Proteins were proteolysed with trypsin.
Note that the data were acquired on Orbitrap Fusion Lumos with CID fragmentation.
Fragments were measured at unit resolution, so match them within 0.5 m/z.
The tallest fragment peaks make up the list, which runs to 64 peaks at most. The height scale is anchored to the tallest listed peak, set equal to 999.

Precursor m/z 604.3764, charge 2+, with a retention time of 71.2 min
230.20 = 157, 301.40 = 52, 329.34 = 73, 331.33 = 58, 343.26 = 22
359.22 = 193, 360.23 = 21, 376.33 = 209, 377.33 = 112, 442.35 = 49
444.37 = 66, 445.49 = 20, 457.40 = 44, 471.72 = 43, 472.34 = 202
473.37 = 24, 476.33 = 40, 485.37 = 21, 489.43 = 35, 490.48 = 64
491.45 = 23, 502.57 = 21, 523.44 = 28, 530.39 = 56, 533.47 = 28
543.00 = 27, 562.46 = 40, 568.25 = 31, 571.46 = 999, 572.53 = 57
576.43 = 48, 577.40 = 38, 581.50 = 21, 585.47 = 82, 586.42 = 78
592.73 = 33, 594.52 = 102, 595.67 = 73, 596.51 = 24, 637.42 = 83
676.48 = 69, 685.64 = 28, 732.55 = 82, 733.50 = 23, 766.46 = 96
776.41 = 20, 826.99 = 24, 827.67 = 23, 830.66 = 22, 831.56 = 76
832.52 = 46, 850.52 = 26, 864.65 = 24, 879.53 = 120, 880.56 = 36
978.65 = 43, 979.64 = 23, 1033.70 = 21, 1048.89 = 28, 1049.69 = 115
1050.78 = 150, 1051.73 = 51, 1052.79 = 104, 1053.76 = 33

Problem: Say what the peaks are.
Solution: 376.33 = y1 +K(+229.16); 562.46 = y3 +GE; 732.55 = y5 +GL; 831.56 = y6 +V; 476.33 = b2 +(+229.16)-FV; 533.47 = b3 +G; 359.22 = y1-NH3; 360.23 = y1-NH3 M+1; 733.50 = y5 M+1

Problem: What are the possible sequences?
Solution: (+229.16)-FVGLGEK(+229.16)
Match confidence: 90%
Other contenders: nothing close

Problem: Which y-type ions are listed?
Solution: y1, y3, y5 and y6.

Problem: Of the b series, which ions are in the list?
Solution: b2 and b3.

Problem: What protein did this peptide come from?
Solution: Signal recognition particle protein (ffh, Q55311), residues 271 to 277; the same sequence is also encoded elsewhere (other genes: 1).